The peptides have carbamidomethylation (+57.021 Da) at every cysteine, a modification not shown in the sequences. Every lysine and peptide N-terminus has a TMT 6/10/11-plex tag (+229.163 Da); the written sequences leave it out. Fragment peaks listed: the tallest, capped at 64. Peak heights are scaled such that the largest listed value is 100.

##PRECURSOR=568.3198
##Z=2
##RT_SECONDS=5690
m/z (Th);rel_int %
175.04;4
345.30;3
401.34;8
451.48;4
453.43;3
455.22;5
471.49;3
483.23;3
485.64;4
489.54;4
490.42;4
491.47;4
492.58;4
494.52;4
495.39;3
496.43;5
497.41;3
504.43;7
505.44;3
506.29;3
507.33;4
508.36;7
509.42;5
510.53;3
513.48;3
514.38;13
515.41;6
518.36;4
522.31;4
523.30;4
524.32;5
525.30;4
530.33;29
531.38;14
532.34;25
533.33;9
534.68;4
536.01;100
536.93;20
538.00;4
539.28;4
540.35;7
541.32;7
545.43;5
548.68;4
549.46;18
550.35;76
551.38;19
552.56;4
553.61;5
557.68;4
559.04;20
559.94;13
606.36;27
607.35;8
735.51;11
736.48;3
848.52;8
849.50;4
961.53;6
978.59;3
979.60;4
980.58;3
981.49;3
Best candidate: NFDELLR, 98%
Modified residues: only the fixed ones; Chemical formula: C48[13C]4H83N12[15N]O15; Share of listed intensity explained: 20%; Bond coverage: 5 of 6; Observed mass: 1134.625 Da; Order not shown by the fragments: N1-F2
Annotated peaks: y3 (401.34); b2 (491.47); y4 (530.33); y4 isotope (531.38); b3 (606.36); b3 isotope (607.35); b4 (735.51); b4 isotope (736.48); b5 (848.52); b5 isotope (849.50); b6 (961.53)

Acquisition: The sample analysed here came from Synechococcus elongatus PCC 7942 = FACHB-805. Experimental condition: strain: PCC 7942; time: dawn; extract: soluble supernatant fraction. Digestion enzyme: trypsin. MS2 spectra: CID, acquired on Orbitrap Fusion Lumos. Low-resolution MS/MS; allow 0.5 m/z on fragment masses.